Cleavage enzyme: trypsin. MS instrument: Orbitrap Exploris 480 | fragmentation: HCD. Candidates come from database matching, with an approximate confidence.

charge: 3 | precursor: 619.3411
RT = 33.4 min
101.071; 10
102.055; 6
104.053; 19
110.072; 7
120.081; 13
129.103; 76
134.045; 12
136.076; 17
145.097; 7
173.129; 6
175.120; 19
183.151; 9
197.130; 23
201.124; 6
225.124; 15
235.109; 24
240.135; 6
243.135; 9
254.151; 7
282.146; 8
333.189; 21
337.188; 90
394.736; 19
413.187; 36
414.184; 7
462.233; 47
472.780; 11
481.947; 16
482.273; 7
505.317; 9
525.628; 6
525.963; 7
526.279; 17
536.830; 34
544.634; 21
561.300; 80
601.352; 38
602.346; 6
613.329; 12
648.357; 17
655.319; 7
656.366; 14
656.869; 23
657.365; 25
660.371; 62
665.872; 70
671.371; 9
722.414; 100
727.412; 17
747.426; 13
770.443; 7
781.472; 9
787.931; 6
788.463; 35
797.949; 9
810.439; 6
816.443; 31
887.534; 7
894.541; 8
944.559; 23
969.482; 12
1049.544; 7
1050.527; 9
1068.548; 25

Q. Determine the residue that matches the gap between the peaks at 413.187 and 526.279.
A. The gap amounts to 113.092; the matching residue is leucine or isoleucine (L/I) at residue mass 113.084.

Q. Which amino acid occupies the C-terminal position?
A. Arginine, i.e. R.

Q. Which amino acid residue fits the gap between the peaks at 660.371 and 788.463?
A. The observed gap, 128.092, agrees with the residue mass of lysine (K), 128.095.

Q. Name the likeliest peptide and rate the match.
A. [-17.0265]-QLGMLEEKGVKVVEASR
Chance of being right: 99%

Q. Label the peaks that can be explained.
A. imm Q at 101.071 | imm E at 102.055 | imm M at 104.053 | y1 at 175.120 | a2 at 197.130 | b2 at 225.124 | int(LE) at 243.135 | a3 at 254.151 | b3 at 282.146 | y3 at 333.189 | y7²⁺ at 394.736 | b4 at 413.187 | y4 at 462.233 | y9²⁺ at 472.780 | y14³⁺ at 525.628 | y14³⁺ iso1 at 525.963 | b5 at 526.279 | y10²⁺ at 536.830 | y15³⁺ at 544.634 | y5 at 561.300 | y11²⁺ at 601.352 | precursor-H2O³⁺ at 613.329 | b12²⁺ at 648.357 | b6 at 655.319 | y12-H2O²⁺ at 656.869 | y12-NH3²⁺ at 657.365 | y6 at 660.371 | y12²⁺ at 665.872 | y13²⁺ at 722.414 | y7-H2O at 770.443 | y14²⁺ at 787.931 | y7 at 788.463 | y15²⁺ at 816.443 | y8 at 887.534 | y9 at 944.559 | b9 at 969.482 | b10-H2O at 1050.527 | b10 at 1068.548